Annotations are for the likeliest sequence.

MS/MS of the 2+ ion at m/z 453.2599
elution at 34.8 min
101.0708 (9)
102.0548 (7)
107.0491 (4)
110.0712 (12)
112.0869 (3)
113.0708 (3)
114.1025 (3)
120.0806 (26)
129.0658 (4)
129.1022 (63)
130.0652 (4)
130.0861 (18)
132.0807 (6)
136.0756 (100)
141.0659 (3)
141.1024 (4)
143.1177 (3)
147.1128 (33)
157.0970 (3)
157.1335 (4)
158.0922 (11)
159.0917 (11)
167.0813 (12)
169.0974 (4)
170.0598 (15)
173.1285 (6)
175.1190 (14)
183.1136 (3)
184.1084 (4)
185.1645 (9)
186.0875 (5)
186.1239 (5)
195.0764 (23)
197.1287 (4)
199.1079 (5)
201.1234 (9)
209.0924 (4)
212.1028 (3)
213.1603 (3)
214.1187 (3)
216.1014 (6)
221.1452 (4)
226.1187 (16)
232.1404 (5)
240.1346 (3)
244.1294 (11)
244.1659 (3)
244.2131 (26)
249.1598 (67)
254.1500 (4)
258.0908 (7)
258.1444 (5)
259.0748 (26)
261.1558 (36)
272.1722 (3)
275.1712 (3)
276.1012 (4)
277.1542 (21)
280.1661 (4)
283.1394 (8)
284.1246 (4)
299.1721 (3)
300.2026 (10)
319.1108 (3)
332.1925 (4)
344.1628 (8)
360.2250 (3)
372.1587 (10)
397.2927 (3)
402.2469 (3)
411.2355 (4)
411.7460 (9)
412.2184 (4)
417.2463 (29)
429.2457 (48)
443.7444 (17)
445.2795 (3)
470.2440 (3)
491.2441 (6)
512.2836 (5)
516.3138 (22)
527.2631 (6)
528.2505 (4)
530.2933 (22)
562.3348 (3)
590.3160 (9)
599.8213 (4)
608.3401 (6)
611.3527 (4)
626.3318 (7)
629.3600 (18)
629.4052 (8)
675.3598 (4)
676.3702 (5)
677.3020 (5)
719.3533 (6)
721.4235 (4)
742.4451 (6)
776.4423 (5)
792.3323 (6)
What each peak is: y1+ +K = 147.1128, y2+ +N = 261.1558, y3+ +A = 332.1925, y4+ +P = 429.2457, y5+ +T = 530.2933, y6+ +V = 629.3600, y7+ +L = 742.4451, b2+ +YL = 277.1542, y1-H2O+ = 129.1022, y1-NH3+ = 130.0861, y2-NH3+ = 244.1294, y4-H2O+ = 411.2355, y4-NH3+ = 412.2184, y5-H2O+ = 512.2836, y6-H2O+ = 611.3527, a2+ = 249.1598, internal-PAN = 283.1394, Y immonium = 136.0756
Best hit: YLVTPANK (prob. 0.99)
Molecular formula: C42H68N10O12
Calculated monoisotopic mass: 904.5018 Da
Precursor mass error: +3.8 ppm
Matched intensity: 44%
Cleavages seen: 7 of 7
From protein: Leucine-rich repeat containing protein (EHI_140310, C4M479)
Organism: Entamoeba histolytica
Residues whose order the peaks leave open: none
Probable co-eluting peptide: NAIYAVQK (2+, m/z 453.76): b2+ = 186.0875, y2+ = 275.1712, b3+ = 299.1721, y4+ = 445.2795, y5+ = 608.3401, y6+ = 721.4235

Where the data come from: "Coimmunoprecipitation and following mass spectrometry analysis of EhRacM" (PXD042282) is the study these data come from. The sample was obtained from Entamoeba histolytica HM-1:IMSS. Digestion: trypsin. Spectra from Orbitrap Fusion Lumos.